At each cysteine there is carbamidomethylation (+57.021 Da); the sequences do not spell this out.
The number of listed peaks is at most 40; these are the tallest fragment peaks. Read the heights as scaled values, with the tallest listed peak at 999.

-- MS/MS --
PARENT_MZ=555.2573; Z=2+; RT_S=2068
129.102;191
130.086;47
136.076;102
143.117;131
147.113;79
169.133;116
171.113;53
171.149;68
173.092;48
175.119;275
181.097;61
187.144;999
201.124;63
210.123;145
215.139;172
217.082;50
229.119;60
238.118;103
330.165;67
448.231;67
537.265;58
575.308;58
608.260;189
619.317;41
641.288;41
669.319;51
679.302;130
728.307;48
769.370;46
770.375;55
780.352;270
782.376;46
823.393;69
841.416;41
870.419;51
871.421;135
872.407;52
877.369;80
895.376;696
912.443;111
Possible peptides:
* TLDTACAMAR	confident
Modified residues: only the fixed ones | Formula: C43H76N14O16S2 | Monoisotopic mass: 1108.5005 Da | Precursor mass error: -0.4 ppm | Intensity explained: 61% | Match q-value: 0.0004 | Protein's organism: Cupriavidus metallidurans | Measured neutral mass: 1108.500 Da | Order not shown by the fragments: T1-L2, A7-A9
Ions assigned:
173.092 int TA
175.119 y(1)
187.144 a(2)
201.124 int LD-CO
215.139 b(2)
217.082 int DT
229.119 int LD
330.165 b(3)
448.231 y(4)
608.260 y(5)
679.302 y(6)
780.352 y(7)
877.369 y(8)-H2O
895.376 y(8)

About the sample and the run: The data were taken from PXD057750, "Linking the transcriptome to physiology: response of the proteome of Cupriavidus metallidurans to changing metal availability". Sampled organism(s): Cupriavidus metallidurans CH34. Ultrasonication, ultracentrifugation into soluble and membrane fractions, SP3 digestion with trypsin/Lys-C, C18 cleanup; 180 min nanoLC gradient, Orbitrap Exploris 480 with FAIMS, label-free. Experimental condition: medium: Tris-buffered mineral salt medium with sodium gluconate. Proteolysis was carried out with trypsin. MS/MS on Orbitrap Exploris 480, fragmentation by HCD.